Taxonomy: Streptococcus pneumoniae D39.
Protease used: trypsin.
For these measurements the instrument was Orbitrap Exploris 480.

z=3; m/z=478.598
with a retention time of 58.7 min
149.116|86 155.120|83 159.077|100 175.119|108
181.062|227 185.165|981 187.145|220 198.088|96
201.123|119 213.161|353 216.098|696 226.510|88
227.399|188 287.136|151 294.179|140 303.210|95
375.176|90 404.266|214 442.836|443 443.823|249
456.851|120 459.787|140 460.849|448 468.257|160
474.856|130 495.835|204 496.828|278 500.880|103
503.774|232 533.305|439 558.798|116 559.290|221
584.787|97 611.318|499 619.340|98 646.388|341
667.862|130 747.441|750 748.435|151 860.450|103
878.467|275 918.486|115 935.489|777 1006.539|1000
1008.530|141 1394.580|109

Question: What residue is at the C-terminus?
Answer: K, lysine.

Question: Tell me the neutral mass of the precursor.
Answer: 1432.772 Da; that is (m/z − 1.00728) times 3.

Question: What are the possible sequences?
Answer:
1. VLSQAGMTLETRK (99%)

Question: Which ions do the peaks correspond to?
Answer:
a2 185.165
internal SQ-18 198.088
internal LS 201.123
b2 213.161
internal SQ 216.098
internal SQA 287.136
y2 303.210
y3 404.266
y8^2+ 468.257
y9^2+ 503.774
y4 533.305
y10-18^2+ 558.798
y10-17^2+ 559.290
y11^2+ 611.318
y5 646.388
y12^2+ 667.862
y6 747.441
y7 878.467
y8-17 918.486
y8 935.489
y9 1006.539

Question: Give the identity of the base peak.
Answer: The identity of the m/z 1006.539 peak is y9: the last 9 residues (AGMTLETRK), charge 1+.

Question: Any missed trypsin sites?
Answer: Yes, 1; the enzyme did not cut after R12.

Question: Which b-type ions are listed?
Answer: b2.

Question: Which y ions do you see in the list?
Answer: y2, y3, y4, y5, y6, y7, y8, y9, y11 and y12.